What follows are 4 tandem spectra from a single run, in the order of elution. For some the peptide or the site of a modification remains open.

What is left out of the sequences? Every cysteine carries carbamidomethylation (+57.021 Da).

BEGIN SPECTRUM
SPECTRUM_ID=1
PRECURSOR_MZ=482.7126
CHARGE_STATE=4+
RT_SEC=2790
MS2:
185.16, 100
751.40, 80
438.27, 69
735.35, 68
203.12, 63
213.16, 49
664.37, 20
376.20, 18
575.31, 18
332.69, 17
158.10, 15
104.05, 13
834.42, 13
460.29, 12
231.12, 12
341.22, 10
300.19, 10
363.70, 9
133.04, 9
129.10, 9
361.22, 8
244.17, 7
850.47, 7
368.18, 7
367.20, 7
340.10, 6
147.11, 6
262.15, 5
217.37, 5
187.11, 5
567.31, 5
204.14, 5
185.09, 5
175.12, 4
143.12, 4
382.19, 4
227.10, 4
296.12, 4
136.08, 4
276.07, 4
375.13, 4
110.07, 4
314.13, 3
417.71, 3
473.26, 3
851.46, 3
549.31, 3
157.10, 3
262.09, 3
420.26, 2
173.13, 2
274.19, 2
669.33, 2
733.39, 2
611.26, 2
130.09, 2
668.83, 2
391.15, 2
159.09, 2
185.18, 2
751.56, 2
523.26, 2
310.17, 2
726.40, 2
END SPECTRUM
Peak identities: none made
Best candidate: no confident match
Part of the spectrum fits: LVSPEPPPK, charge 2, m/z 482.28; its peaks: y1 147.11, b2 213.16, y2 244.17, b3 300.19, y3 341.22, y4 438.27, y5 567.31, y6 664.37, y7 751.40, y8 850.47

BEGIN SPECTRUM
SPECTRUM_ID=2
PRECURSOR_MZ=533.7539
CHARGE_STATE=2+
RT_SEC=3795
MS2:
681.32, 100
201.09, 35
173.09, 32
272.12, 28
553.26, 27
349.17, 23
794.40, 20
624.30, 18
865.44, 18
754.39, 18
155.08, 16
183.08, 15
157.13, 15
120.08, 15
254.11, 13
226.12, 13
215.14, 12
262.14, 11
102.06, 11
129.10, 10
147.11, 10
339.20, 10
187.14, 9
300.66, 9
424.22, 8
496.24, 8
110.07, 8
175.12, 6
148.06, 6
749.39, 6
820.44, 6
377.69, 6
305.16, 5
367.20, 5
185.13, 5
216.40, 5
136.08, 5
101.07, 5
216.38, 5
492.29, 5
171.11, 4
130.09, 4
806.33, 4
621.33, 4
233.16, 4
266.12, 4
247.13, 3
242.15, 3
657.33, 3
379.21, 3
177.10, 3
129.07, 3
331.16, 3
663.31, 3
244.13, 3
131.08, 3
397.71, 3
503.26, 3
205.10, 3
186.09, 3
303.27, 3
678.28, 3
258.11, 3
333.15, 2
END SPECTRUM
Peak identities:
175.12 y1
678.28 y5
806.33 y6
233.16 a2
101.07 imm Q
102.06 imm E
120.08 imm F
Best candidate: IFQMNEER
Assignment confidence: very weak
Next best: NSSTQTVSDK (very weak)
Another sequence also explains some of the peaks.

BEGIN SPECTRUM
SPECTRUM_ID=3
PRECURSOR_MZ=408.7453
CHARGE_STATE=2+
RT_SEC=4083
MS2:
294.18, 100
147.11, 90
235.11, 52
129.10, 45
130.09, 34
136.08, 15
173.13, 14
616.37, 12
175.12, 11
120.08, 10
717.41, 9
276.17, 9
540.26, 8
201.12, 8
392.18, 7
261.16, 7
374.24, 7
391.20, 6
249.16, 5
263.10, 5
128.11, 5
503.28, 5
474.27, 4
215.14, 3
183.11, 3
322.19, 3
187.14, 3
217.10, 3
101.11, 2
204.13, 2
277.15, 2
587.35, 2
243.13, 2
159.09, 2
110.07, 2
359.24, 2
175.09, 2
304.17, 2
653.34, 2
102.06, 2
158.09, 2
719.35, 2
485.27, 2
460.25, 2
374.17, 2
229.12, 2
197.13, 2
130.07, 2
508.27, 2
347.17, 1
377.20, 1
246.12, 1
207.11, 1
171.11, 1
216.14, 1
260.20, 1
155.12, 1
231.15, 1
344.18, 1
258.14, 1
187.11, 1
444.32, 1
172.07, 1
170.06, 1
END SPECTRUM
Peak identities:
147.11 y1
204.13 y2
261.16 y3
374.24 y4
503.28 y5
616.37 y6
717.41 y7
201.12 b2
129.10 y1-H2O
130.09 y1-NH3
187.11 y2-NH3
485.27 y5-H2O
183.11 b2-H2O
173.13 a2
344.18 internal-TLE
101.11 imm K
102.06 imm E
Best candidate: VTLELGGK
Assignment confidence: very strong
Precursor mass error: +1.0 ppm
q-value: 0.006

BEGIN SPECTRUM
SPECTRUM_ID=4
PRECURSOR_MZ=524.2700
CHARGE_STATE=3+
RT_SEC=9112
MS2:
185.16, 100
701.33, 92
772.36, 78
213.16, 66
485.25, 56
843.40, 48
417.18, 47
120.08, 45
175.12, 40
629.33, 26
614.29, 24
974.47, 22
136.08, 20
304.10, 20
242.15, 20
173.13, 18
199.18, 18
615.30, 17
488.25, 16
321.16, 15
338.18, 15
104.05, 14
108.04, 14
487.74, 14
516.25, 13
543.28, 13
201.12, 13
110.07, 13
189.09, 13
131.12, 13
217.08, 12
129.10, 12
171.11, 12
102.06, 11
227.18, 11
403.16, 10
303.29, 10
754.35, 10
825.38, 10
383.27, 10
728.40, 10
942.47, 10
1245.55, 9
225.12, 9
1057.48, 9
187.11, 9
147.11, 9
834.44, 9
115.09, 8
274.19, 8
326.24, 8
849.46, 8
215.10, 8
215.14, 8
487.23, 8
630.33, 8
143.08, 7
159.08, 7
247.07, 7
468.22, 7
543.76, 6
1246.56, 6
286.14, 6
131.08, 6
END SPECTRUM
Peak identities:
175.12 y1
338.18 y2
485.25 y3
614.29 y4
701.33 y5
772.36 y6
843.40 y7
942.47 y8
1057.48 y9
1245.55 y11
213.16 b2
326.24 b3
383.27 b4
629.33 b6
728.40 b7
321.16 y2-NH3
468.22 y3-NH3
754.35 y6-H2O
825.38 y7-H2O
185.16 a2
115.09 internal-AA-CO
131.08 internal-AS-CO
143.08 internal-AA
159.08 internal-AS
171.11 internal-IG
187.11 internal-DV-CO
189.09 internal-SE-CO
215.10 internal-DV
217.08 internal-SE
242.15 internal-VAA
247.07 internal-MD
286.14 internal-DVA
304.10 internal-GMD
403.16 internal-GMDV
417.18 internal-IGMD
102.06 imm E
104.05 imm M
120.08 imm F
136.08 imm Y
Best candidate: IVIGMDVAASEFYR
Assignment confidence: very strong
Precursor mass error: +1.3 ppm
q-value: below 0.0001
Protein: Gamma-enolase (ENO2, P09104)
Residues: 240-253

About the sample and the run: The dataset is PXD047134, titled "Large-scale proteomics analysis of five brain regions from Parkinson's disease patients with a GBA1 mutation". Origin (species): Homo sapiens. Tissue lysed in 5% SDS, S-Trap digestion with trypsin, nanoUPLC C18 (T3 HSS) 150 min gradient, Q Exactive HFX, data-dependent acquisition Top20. For digestion, trypsin was used. Dissociation method: HCD.